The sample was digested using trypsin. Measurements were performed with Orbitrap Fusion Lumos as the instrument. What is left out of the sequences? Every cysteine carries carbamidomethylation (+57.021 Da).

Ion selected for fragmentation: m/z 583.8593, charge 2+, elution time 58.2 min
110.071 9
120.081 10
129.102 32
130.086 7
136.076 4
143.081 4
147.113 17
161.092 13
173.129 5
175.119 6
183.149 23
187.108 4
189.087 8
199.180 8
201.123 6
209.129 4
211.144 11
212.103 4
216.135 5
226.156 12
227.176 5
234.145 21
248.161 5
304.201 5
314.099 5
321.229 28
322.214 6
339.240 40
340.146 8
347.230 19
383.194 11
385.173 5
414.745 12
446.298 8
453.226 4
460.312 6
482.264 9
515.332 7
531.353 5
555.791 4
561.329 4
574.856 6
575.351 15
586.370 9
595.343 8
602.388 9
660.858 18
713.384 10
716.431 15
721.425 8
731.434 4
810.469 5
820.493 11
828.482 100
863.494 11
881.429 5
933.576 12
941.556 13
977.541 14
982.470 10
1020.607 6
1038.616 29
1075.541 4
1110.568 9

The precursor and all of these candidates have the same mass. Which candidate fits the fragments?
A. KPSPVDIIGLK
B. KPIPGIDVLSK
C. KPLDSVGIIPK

Candidate B.

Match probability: 99%
Peak annotations:
y1-H2O 129.102
y1-NH3 130.086
y1 147.113
int(LS-CO) 173.129
int(PI-CO) 183.149
int(LS) 201.123
b2-NH3 209.129
int(PI) 211.144
y2-H2O 216.135
b2 226.156
y2 234.145
b3-H2O 321.229
b3-NH3 322.214
b3 339.240
y3 347.230
int(PGID) 383.194
y8(2+) 414.745
y4 446.298
int(PGIDV) 482.264
y5 561.329
parent-H2O(2+) 574.856
parent-NH3(2+) 575.351
int(PGIDVL) 595.343
b7 721.425
y7 731.434
y8-H2O 810.469
b8 820.493
y8 828.482
b9 933.576
y9 941.556
b10 1020.607
y10 1038.616